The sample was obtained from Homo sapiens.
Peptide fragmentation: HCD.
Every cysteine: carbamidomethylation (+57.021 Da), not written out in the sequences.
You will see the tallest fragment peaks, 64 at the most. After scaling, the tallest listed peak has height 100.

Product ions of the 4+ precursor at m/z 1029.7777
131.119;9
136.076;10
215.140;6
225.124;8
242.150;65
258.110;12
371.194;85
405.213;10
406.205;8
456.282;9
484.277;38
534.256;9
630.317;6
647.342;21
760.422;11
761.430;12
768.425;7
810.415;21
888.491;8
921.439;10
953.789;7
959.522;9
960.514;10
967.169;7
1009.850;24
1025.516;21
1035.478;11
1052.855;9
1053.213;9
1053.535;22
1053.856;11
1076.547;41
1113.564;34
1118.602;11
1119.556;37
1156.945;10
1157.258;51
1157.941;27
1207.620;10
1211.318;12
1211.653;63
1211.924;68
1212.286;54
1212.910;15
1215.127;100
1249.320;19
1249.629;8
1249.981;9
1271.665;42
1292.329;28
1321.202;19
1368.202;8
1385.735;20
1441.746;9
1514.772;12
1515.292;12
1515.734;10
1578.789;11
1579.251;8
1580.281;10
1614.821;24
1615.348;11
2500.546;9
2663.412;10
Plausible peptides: {"LQEIYLQAEEQEVLPEELSNRLEVVKEFLRNNED": "90%"}
Molecular formula: C180H287N47O63
Theoretical neutral mass: 4115.0699 Da
Explained intensity: 38%
Organism: Homo sapiens
Order not fixed by the main ion series: L1-Q2, Q11-L29, R30-D34
Marked peaks:
131.119;9 n/a
136.076;10 Y immonium
215.140;6 n/a
225.124;8 b2-NH3
242.150;65 b2
258.110;12 n/a
371.194;85 b3
405.213;10 internal YLQ
406.205;8 n/a
456.282;9 a4
484.277;38 b4
534.256;9 internal QEIY
630.317;6 b5-NH3
647.342;21 b5
760.422;11 b6
761.430;12 n/a
768.425;7 n/a
810.415;21 n/a
888.491;8 b7
921.439;10 n/a
953.789;7 n/a
959.522;9 b8
960.514;10 n/a
967.169;7 y24 3+
1009.850;24 n/a
1025.516;21 prec-NH3 4+
1035.478;11 n/a
1052.855;9 n/a
1053.213;9 y26 3+
1053.535;22 n/a
1053.856;11 n/a
1076.547;41 n/a
1113.564;34 n/a
1118.602;11 n/a
1119.556;37 y28 3+
1156.945;10 n/a
1157.258;51 b29 3+
1157.941;27 n/a
1207.620;10 n/a
1211.318;12 n/a
1211.653;63 n/a
1211.924;68 n/a
1212.286;54 n/a
1212.910;15 n/a
1215.127;100 n/a
1249.320;19 y31 3+
1249.629;8 n/a
1249.981;9 n/a
1271.665;42 n/a
1292.329;28 y32 3+
1321.202;19 n/a
1368.202;8 n/a
1385.735;20 n/a
1441.746;9 y24-NH3 2+
1514.772;12 y25 2+
1515.292;12 n/a
1515.734;10 n/a
1578.789;11 n/a
1579.251;8 n/a
1580.281;10 n/a
1614.821;24 y27 2+
1615.348;11 n/a
2500.546;9 n/a
2663.412;10 n/a